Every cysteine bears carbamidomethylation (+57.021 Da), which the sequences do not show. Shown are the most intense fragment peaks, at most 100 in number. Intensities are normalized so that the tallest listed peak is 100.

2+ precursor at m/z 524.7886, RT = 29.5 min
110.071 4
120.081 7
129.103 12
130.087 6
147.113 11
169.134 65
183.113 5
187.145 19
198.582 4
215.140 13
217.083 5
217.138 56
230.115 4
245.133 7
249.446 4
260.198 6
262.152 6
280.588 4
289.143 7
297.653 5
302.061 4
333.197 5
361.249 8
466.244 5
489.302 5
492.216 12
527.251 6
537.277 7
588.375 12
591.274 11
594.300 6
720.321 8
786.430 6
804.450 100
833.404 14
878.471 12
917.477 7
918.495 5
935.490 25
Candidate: LMSEVQTLK [confident, 99%]
Molecular formula: C45H81N11O15S | Monoisotopic mass: 1047.5634 Da | Intensity explained: 58% | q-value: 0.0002 | Protein match: Tax1-binding protein 1 (TAX1BP1, Q86VP1) | Taxon: Homo sapiens | Residues the ladder does not order: S3-E4
Fragment ions: 804.450: y7; 217.138: a2; 935.490: y8; 187.145: internal-TL-CO; 215.140: internal-TL; 588.375: y5; 129.103: y1-H2O; 147.113: y1; 361.249: y3; 245.133: b2; 917.477: y8-H2O; 260.198: y2; 130.087: y1-NH3; 489.302: y4; 217.083: internal-SE; 230.115: internal-QT

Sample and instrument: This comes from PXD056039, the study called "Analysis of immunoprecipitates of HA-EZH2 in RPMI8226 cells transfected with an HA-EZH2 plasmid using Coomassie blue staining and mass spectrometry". Organism of origin: Homo sapiens. Recorded for this sample: strain: RPMI8226; material: myeloma cell line immunoprecipitate; genotype: transfected with HA-EZH2 plasmid; treatment: anti-HA immunoprecipitation (bait HA-EZH2); extract: anti-HA immunoprecipitate, SDS-PAGE gel band, trypsin digest. The digest was prepared with trypsin. Fragmentation: HCD; instrument: LTQ Orbitrap.